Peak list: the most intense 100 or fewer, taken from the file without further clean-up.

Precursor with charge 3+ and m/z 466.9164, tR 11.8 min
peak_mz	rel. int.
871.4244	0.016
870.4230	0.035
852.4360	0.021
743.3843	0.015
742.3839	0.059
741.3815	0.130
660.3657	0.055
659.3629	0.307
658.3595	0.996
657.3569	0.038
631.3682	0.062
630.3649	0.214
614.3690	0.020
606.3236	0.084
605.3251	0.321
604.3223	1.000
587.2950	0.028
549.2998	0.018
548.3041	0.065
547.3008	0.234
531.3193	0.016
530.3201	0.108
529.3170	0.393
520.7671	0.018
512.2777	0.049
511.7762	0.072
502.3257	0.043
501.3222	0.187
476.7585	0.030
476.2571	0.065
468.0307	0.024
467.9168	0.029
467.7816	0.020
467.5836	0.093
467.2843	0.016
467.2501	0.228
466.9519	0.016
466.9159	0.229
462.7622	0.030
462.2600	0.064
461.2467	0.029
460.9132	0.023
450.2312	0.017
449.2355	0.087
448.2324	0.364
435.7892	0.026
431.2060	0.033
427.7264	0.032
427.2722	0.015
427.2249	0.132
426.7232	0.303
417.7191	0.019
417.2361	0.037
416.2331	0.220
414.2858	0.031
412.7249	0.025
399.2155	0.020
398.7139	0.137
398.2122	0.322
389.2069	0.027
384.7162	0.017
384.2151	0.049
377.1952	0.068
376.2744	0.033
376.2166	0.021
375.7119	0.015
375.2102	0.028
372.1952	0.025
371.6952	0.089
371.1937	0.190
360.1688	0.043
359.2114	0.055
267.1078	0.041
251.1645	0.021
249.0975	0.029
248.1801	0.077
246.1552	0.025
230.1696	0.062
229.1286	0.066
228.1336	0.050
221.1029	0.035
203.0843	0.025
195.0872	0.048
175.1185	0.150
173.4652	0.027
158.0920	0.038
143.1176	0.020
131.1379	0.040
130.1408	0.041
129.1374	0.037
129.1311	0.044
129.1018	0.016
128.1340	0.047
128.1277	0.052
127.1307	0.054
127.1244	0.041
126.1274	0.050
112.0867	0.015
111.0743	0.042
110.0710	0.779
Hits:
1. (tmt)-EGIEHGVAMAR 0.99
Modifications: a TMT 6/10/11-plex tag on the N-terminus | Precursor error: -1.0 ppm | Cleavages seen: 10 of 10 | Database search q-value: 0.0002 | Source protein: MICOS complex subunit (CTHT_0053080, G0SDV0) | Position in protein: 225-235 | Species: Chaetomium thermophilum | Neutral mass: 1397.727 Da
Marked peaks: 175.12: y1, 246.16: y2, 377.20: y3, 448.23: y4, 547.30: y5, 604.32: y6, 741.38: y7, 371.19: y7++, 870.42: y8, 520.77: y10++, 359.21: b1, 416.23: b2, 529.32: b3, 658.36: b4, 398.21: b5++, 852.44: b6, 426.72: b6++, 476.26: b7++, 511.78: b8++, 158.09: y1-NH3, 229.13: y2-NH3, 360.17: y3-NH3, 431.21: y4-NH3, 587.30: y6-NH3, 389.21: b5-H2O++, 417.72: b6-H2O++, 501.32: a3, 630.36: a4, 460.91: p-H2O+++, 466.92: p+++, 195.09: internal HG, 203.08: internal AM, 228.13: internal GVA, 249.10: internal EH-H2O, 267.11: internal EH, 110.07: Imm-H, 112.09: Imm-R-NH3, 230.17: whole tag, 126.13: reporter, 127.12: reporter, 127.13: reporter, 128.13: reporter, 128.13: reporter, 129.13: reporter, 129.14: reporter, 130.14: reporter, 131.14: reporter, 111.07: Imm-H M+1, 371.70: y7++ M+1, 372.20: y7++ M+2, 398.71: b5++ M+1, 399.22: b5++ M+2, 417.24: b2 M+1, 427.22: b6++ M+1, 427.73: b6++ M+2, 449.24: y4 M+1, 461.25: p-H2O+++ M+1, 467.25: p+++ M+1, 467.58: p+++ M+2, 467.92: p+++ M+3, 476.76: b7++ M+1, 502.33: a3 M+1, 512.28: b8++ M+1, 530.32: b3 M+1, 531.32: b3 M+2, 548.30: y5 M+1, 605.33: y6 M+1, 606.32: y6 M+2, 631.37: a4 M+1, 659.36: b4 M+1, 660.37: b4 M+2, 742.38: y7 M+1, 743.38: y7 M+2, 871.42: y8 M+1

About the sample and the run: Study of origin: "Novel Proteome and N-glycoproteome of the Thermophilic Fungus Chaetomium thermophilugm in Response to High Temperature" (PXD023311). Sampled organism(s): Thermochaetoides thermophila. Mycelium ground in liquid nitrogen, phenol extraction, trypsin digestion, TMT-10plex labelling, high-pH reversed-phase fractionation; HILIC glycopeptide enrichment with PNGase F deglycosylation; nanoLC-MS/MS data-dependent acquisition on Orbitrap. Conditions of this sample: strain: CGMCC 3.17990; material: mycelium; medium: CCM medium; time: 3 days growth; temperature: 30, 50 and 55 °C mixed in one TMT set; fraction: 10. The protease here was trypsin. Which instrument and fragmentation? Q Exactive Plus and HCD.